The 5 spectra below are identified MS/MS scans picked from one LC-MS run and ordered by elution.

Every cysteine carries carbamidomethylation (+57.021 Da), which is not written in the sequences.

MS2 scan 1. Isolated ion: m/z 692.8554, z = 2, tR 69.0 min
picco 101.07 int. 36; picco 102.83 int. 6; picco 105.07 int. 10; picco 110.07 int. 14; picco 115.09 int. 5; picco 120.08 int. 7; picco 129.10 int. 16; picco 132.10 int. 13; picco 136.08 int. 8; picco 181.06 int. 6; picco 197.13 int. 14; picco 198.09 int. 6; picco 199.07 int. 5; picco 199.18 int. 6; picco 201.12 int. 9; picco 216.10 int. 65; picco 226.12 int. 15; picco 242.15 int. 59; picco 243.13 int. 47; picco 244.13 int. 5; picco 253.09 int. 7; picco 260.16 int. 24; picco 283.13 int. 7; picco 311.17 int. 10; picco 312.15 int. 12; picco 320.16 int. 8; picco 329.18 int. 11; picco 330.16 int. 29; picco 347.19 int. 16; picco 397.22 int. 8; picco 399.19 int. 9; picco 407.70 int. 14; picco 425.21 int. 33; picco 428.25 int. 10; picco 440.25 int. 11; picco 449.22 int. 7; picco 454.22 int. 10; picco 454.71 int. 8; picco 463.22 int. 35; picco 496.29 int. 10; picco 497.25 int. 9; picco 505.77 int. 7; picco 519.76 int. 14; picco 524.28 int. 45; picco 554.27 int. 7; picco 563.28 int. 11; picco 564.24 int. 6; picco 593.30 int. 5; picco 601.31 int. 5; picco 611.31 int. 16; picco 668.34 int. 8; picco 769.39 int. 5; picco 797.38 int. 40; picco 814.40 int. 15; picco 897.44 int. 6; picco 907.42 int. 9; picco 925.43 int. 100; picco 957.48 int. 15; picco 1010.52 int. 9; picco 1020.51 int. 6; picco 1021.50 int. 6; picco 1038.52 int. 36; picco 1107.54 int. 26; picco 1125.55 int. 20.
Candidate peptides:
1. SSLHVSGEQLSQL, near certain
Chemical formula: C58H97N17O22
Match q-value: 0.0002
Protein match: Protein pelota homolog (PELO, Q9BRX2)
Residues: 347-359
Order not shown by the fragments: S1-H4
Peak annotations:
picco 101.07 int. 36 Q immonium; picco 102.83 int. 6 none; picco 105.07 int. 10 none; picco 110.07 int. 14 H immonium; picco 115.09 int. 5 none; picco 120.08 int. 7 none; picco 129.10 int. 16 none; picco 132.10 int. 13 y1; picco 136.08 int. 8 none; picco 181.06 int. 6 none; picco 197.13 int. 14 none; picco 198.09 int. 6 internal SQ-H2O; picco 199.07 int. 5 none; picco 199.18 int. 6 none; picco 201.12 int. 9 internal SL; picco 216.10 int. 65 internal SQ; picco 226.12 int. 15 internal VSG-H2O; picco 242.15 int. 59 y2-H2O; picco 243.13 int. 47 y2-NH3; picco 244.13 int. 5 internal VSG; picco 253.09 int. 7 none; picco 260.16 int. 24 y2; picco 283.13 int. 7 none; picco 311.17 int. 10 none; picco 312.15 int. 12 none; picco 320.16 int. 8 none; picco 329.18 int. 11 y3-H2O; picco 330.16 int. 29 y3-NH3; picco 347.19 int. 16 y3; picco 397.22 int. 8 a4; picco 399.19 int. 9 b8 2+; picco 407.70 int. 14 none; picco 425.21 int. 33 b4; picco 428.25 int. 10 none; picco 440.25 int. 11 none; picco 449.22 int. 7 none; picco 454.22 int. 10 b9-H2O 2+; picco 454.71 int. 8 b9-NH3 2+; picco 463.22 int. 35 b9 2+; picco 496.29 int. 10 a5; picco 497.25 int. 9 none; picco 505.77 int. 7 none; picco 519.76 int. 14 b10 2+; picco 524.28 int. 45 b5; picco 554.27 int. 7 b11-H2O 2+; picco 563.28 int. 11 b11 2+; picco 564.24 int. 6 none; picco 593.30 int. 5 b6-H2O; picco 601.31 int. 5 none; picco 611.31 int. 16 b6; picco 668.34 int. 8 b7; picco 769.39 int. 5 a8; picco 797.38 int. 40 b8; picco 814.40 int. 15 none; picco 897.44 int. 6 a9; picco 907.42 int. 9 b9-H2O; picco 925.43 int. 100 b9; picco 957.48 int. 15 none; picco 1010.52 int. 9 a10; picco 1020.51 int. 6 b10-H2O; picco 1021.50 int. 6 b10-NH3; picco 1038.52 int. 36 b10; picco 1107.54 int. 26 b11-H2O; picco 1125.55 int. 20 b11.

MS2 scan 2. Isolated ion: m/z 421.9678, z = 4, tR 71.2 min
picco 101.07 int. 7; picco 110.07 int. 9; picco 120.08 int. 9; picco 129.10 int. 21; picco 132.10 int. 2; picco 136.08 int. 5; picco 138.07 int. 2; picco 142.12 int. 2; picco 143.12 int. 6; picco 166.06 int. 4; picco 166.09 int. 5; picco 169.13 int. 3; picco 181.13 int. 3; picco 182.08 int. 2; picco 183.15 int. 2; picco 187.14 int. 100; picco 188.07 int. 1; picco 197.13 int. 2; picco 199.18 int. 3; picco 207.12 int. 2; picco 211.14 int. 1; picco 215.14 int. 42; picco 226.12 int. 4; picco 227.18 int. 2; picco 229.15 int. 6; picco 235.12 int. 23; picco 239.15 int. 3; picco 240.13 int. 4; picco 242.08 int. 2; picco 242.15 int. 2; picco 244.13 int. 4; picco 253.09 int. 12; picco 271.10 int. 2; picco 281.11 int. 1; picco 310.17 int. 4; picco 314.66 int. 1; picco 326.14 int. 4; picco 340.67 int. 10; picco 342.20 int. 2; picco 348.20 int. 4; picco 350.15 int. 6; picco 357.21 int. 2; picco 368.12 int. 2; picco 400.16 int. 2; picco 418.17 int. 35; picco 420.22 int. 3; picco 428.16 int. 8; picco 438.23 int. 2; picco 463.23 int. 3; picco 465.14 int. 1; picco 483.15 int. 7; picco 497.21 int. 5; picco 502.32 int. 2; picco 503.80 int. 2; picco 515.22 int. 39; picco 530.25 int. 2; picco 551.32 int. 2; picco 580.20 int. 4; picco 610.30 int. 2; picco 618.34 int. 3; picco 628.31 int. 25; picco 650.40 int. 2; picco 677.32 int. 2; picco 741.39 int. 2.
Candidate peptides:
1. DDHDPVDKIVLQKY, very likely
Chemical formula: C75H117N19O25
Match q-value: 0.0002
Protein match: Heterogeneous nuclear ribonucleoproteins A2/B1 (HNRNPA2B1, P22626)
Residues: 161-174
Order not shown by the fragments: D1-H3, D7-V10
Peak annotations:
picco 101.07 int. 7 Q immonium; picco 110.07 int. 9 H immonium; picco 120.08 int. 9 none; picco 129.10 int. 21 none; picco 132.10 int. 2 none; picco 136.08 int. 5 Y immonium; picco 138.07 int. 2 none; picco 142.12 int. 2 none; picco 143.12 int. 6 none; picco 166.06 int. 4 none; picco 166.09 int. 5 none; picco 169.13 int. 3 none; picco 181.13 int. 3 none; picco 182.08 int. 2 y1; picco 183.15 int. 2 none; picco 187.14 int. 100 none; picco 188.07 int. 1 none; picco 197.13 int. 2 none; picco 199.18 int. 3 none; picco 207.12 int. 2 none; picco 211.14 int. 1 none; picco 215.14 int. 42 none; picco 226.12 int. 4 none; picco 227.18 int. 2 none; picco 229.15 int. 6 none; picco 235.12 int. 23 none; picco 239.15 int. 3 none; picco 240.13 int. 4 none; picco 242.08 int. 2 b4 2+; picco 242.15 int. 2 none; picco 244.13 int. 4 none; picco 253.09 int. 12 none; picco 271.10 int. 2 none; picco 281.11 int. 1 none; picco 310.17 int. 4 y2; picco 314.66 int. 1 none; picco 326.14 int. 4 none; picco 340.67 int. 10 none; picco 342.20 int. 2 none; picco 348.20 int. 4 none; picco 350.15 int. 6 none; picco 357.21 int. 2 none; picco 368.12 int. 2 b3; picco 400.16 int. 2 none; picco 418.17 int. 35 none; picco 420.22 int. 3 y3-H2O; picco 428.16 int. 8 none; picco 438.23 int. 2 y3; picco 463.23 int. 3 none; picco 465.14 int. 1 b4-H2O; picco 483.15 int. 7 b4; picco 497.21 int. 5 none; picco 502.32 int. 2 none; picco 503.80 int. 2 y8 2+; picco 515.22 int. 39 none; picco 530.25 int. 2 none; picco 551.32 int. 2 y4; picco 580.20 int. 4 b5; picco 610.30 int. 2 none; picco 618.34 int. 3 none; picco 628.31 int. 25 none; picco 650.40 int. 2 none; picco 677.32 int. 2 none; picco 741.39 int. 2 none.

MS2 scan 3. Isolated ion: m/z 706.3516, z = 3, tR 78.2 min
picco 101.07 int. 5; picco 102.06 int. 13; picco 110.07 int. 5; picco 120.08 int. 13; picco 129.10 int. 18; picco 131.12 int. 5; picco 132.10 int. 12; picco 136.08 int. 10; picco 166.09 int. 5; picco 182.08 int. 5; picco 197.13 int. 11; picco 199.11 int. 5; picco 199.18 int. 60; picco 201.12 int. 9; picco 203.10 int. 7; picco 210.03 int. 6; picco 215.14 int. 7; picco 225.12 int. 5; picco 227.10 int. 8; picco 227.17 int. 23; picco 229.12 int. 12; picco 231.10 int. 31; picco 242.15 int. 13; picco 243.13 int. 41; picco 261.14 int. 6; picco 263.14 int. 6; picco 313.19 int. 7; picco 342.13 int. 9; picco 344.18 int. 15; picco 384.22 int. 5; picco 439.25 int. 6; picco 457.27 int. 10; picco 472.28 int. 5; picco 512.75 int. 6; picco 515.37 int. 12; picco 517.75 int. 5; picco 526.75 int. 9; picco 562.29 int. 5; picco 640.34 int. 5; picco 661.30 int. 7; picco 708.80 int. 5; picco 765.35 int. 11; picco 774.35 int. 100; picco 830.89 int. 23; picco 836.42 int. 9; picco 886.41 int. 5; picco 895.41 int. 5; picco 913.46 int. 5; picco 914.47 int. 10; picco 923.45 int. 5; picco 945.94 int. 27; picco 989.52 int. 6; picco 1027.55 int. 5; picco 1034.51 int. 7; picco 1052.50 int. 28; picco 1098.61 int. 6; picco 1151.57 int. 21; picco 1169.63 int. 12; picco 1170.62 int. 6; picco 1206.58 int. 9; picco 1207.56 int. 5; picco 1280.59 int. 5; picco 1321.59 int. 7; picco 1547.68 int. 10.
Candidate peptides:
1. LITELPEDGCTEEDVRKL, near certain
Chemical formula: C89H149N23O34S
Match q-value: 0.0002
Protein match: Zinc finger protein 638 (ZNF638, Q14966)
Residues: 679-696
Order not shown by the fragments: P6-E7, G9-C10, T11-D14, V15-K17
Peak annotations:
picco 101.07 int. 5 none; picco 102.06 int. 13 E immonium; picco 110.07 int. 5 none; picco 120.08 int. 13 none; picco 129.10 int. 18 none; picco 131.12 int. 5 none; picco 132.10 int. 12 y1; picco 136.08 int. 10 none; picco 166.09 int. 5 none; picco 182.08 int. 5 none; picco 197.13 int. 11 internal IT-H2O; picco 199.11 int. 5 internal PE-CO; picco 199.18 int. 60 a2; picco 201.12 int. 9 none; picco 203.10 int. 7 internal TE-CO; picco 210.03 int. 6 none; picco 215.14 int. 7 internal IT; picco 225.12 int. 5 internal EL-H2O; picco 227.10 int. 8 internal PE; picco 227.17 int. 23 b2; picco 229.12 int. 12 none; picco 231.10 int. 31 internal TE; picco 242.15 int. 13 none; picco 243.13 int. 41 internal EL; picco 261.14 int. 6 none; picco 263.14 int. 6 none; picco 313.19 int. 7 none; picco 342.13 int. 9 internal PED; picco 344.18 int. 15 internal ITE; picco 384.22 int. 5 none; picco 439.25 int. 6 b4-H2O; picco 457.27 int. 10 b4; picco 472.28 int. 5 none; picco 512.75 int. 6 none; picco 515.37 int. 12 y4; picco 517.75 int. 5 none; picco 526.75 int. 9 none; picco 562.29 int. 5 none; picco 640.34 int. 5 none; picco 661.30 int. 7 y11 2+; picco 708.80 int. 5 none; picco 765.35 int. 11 y13-H2O 2+; picco 774.35 int. 100 y13 2+; picco 830.89 int. 23 y14 2+; picco 836.42 int. 9 none; picco 886.41 int. 5 y15-H2O 2+; picco 895.41 int. 5 y15 2+; picco 913.46 int. 5 none; picco 914.47 int. 10 none; picco 923.45 int. 5 none; picco 945.94 int. 27 y16 2+; picco 989.52 int. 6 y8; picco 1027.55 int. 5 none; picco 1034.51 int. 7 none; picco 1052.50 int. 28 none; picco 1098.61 int. 6 none; picco 1151.57 int. 21 none; picco 1169.63 int. 12 none; picco 1170.62 int. 6 none; picco 1206.58 int. 9 y10; picco 1207.56 int. 5 none; picco 1280.59 int. 5 none; picco 1321.59 int. 7 y11; picco 1547.68 int. 10 none.

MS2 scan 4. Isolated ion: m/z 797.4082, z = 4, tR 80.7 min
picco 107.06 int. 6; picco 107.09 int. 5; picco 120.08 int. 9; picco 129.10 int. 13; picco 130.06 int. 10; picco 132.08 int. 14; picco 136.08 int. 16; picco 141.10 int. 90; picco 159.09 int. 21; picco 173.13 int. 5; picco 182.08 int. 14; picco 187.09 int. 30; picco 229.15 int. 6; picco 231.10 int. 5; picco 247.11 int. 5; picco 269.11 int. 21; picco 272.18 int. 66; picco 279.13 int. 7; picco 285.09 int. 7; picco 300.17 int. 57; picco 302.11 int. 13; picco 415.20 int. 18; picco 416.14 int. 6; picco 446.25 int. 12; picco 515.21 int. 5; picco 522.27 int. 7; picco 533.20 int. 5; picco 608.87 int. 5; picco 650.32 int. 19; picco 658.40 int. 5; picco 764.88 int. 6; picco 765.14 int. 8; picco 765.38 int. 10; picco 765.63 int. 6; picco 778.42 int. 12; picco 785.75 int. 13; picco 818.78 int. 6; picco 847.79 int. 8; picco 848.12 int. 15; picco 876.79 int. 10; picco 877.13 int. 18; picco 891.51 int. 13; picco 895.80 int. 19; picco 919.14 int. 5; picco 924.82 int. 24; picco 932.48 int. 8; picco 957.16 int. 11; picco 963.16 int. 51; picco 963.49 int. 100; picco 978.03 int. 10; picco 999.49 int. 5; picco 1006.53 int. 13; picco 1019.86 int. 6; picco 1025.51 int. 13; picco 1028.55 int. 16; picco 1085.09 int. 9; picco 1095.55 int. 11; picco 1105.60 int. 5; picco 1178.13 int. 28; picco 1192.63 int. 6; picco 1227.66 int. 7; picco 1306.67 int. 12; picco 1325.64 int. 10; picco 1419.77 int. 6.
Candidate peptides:
1. LWDSGSSVGEITGHNKVINSVDIKQSRPY, near certain
Chemical formula: C139H220N40O46
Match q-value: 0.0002
Protein match: WD repeat-containing protein 1 (WDR1, O75083)
Residues: 132-160
Order not shown by the fragments: L1-W2, G9-E10, G13-V17, S26-R27
Peak annotations:
picco 107.06 int. 6 none; picco 107.09 int. 5 none; picco 120.08 int. 9 none; picco 129.10 int. 13 none; picco 130.06 int. 10 none; picco 132.08 int. 14 none; picco 136.08 int. 16 Y immonium; picco 141.10 int. 90 none; picco 159.09 int. 21 W immonium; picco 173.13 int. 5 none; picco 182.08 int. 14 y1; picco 187.09 int. 30 none; picco 229.15 int. 6 none; picco 231.10 int. 5 none; picco 247.11 int. 5 none; picco 269.11 int. 21 none; picco 272.18 int. 66 a2; picco 279.13 int. 7 y2; picco 285.09 int. 7 none; picco 300.17 int. 57 b2; picco 302.11 int. 13 internal WD; picco 415.20 int. 18 b3; picco 416.14 int. 6 none; picco 446.25 int. 12 y7 2+; picco 515.21 int. 5 none; picco 522.27 int. 7 y4; picco 533.20 int. 5 none; picco 608.87 int. 5 none; picco 650.32 int. 19 y5; picco 658.40 int. 5 none; picco 764.88 int. 6 none; picco 765.14 int. 8 none; picco 765.38 int. 10 none; picco 765.63 int. 6 none; picco 778.42 int. 12 y6; picco 785.75 int. 13 y21 3+; picco 818.78 int. 6 y22 3+; picco 847.79 int. 8 y23 3+; picco 848.12 int. 15 y23 3+ isotope; picco 876.79 int. 10 y24 3+; picco 877.13 int. 18 y24 3+ isotope; picco 891.51 int. 13 y7; picco 895.80 int. 19 y25 3+; picco 919.14 int. 5 none; picco 924.82 int. 24 y26 3+; picco 932.48 int. 8 b18-NH3 2+; picco 957.16 int. 11 none; picco 963.16 int. 51 y27 3+; picco 963.49 int. 100 y27 3+ isotope; picco 978.03 int. 10 y17 2+; picco 999.49 int. 5 none; picco 1006.53 int. 13 y8; picco 1019.86 int. 6 none; picco 1025.51 int. 13 none; picco 1028.55 int. 16 y18 2+; picco 1085.09 int. 9 y19 2+; picco 1095.55 int. 11 none; picco 1105.60 int. 5 y9; picco 1178.13 int. 28 y21 2+; picco 1192.63 int. 6 y10; picco 1227.66 int. 7 y22 2+; picco 1306.67 int. 12 y11; picco 1325.64 int. 10 none; picco 1419.77 int. 6 y12.

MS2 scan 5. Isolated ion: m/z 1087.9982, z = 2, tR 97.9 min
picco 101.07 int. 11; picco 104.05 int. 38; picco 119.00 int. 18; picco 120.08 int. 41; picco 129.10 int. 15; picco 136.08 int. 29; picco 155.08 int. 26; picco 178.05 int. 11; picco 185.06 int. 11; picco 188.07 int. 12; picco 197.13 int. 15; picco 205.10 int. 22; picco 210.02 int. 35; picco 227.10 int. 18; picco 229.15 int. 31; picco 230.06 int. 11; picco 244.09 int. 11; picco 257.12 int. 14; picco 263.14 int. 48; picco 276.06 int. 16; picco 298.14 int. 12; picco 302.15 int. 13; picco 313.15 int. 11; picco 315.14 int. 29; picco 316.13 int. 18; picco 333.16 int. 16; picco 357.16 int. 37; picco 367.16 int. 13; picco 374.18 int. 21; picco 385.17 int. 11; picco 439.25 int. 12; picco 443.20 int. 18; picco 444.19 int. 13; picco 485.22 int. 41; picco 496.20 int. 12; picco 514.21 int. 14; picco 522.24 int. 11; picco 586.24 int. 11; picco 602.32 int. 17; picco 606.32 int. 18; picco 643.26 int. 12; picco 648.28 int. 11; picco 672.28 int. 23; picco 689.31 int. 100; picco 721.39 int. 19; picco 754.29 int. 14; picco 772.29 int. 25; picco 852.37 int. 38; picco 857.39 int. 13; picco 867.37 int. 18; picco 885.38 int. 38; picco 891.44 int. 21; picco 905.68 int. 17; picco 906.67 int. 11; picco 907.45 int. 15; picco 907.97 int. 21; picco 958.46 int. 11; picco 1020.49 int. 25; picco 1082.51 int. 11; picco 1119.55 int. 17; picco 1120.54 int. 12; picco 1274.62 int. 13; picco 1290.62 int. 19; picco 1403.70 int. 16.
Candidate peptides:
1. GPTEEEEIPVLEYPMQQW, near certain
Chemical formula: C98H143N21O33S
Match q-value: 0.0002
Protein match: Peroxisomal acyl-coenzyme A oxidase 3 (ACOX3, O15254)
Residues: 337-354
Order not shown by the fragments: G1-P2, T3-E4, P9-E12, P14-Q16
Peak annotations:
picco 101.07 int. 11 Q immonium; picco 104.05 int. 38 M immonium; picco 119.00 int. 18 none; picco 120.08 int. 41 none; picco 129.10 int. 15 none; picco 136.08 int. 29 Y immonium; picco 155.08 int. 26 b2; picco 178.05 int. 11 none; picco 185.06 int. 11 none; picco 188.07 int. 12 none; picco 197.13 int. 15 none; picco 205.10 int. 22 y1; picco 210.02 int. 35 none; picco 227.10 int. 18 none; picco 229.15 int. 31 none; picco 230.06 int. 11 none; picco 244.09 int. 11 none; picco 257.12 int. 14 none; picco 263.14 int. 48 none; picco 276.06 int. 16 none; picco 298.14 int. 12 none; picco 302.15 int. 13 none; picco 313.15 int. 11 none; picco 315.14 int. 29 y2-H2O; picco 316.13 int. 18 y2-NH3; picco 333.16 int. 16 y2; picco 357.16 int. 37 internal PMQ; picco 367.16 int. 13 b4-H2O; picco 374.18 int. 21 none; picco 385.17 int. 11 b4; picco 439.25 int. 12 internal EIPV; picco 443.20 int. 18 y3-H2O; picco 444.19 int. 13 y3-NH3; picco 485.22 int. 41 internal PMQQ; picco 496.20 int. 12 b5-H2O; picco 514.21 int. 14 b5; picco 522.24 int. 11 none; picco 586.24 int. 11 internal PTEEE; picco 602.32 int. 17 internal PVLEY; picco 606.32 int. 18 none; picco 643.26 int. 12 b6; picco 648.28 int. 11 none; picco 672.28 int. 23 y5-NH3; picco 689.31 int. 100 y5; picco 721.39 int. 19 none; picco 754.29 int. 14 b7-H2O; picco 772.29 int. 25 b7; picco 852.37 int. 38 y6; picco 857.39 int. 13 a8; picco 867.37 int. 18 b8-H2O; picco 885.38 int. 38 b8; picco 891.44 int. 21 none; picco 905.68 int. 17 none; picco 906.67 int. 11 none; picco 907.45 int. 15 none; picco 907.97 int. 21 none; picco 958.46 int. 11 none; picco 1020.49 int. 25 none; picco 1082.51 int. 11 none; picco 1119.55 int. 17 none; picco 1120.54 int. 12 none; picco 1274.62 int. 13 none; picco 1290.62 int. 19 y10; picco 1403.70 int. 16 y11.

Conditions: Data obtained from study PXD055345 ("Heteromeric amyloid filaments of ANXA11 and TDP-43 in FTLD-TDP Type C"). Source organism: Homo sapiens. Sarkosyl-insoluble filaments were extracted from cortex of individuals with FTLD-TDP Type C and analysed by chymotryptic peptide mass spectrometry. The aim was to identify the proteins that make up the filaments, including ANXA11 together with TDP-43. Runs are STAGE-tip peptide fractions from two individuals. Recorded for this sample: material: prefrontal cortex, sarkosyl-insoluble filament extract; clinical group: FTLD-TDP type C; extract: sarkosyl-insoluble, chymotrypsin digest; fraction: 2. Proteolytic enzyme: chymotrypsin. Spectra were recorded on Q Exactive Plus using HCD fragmentation.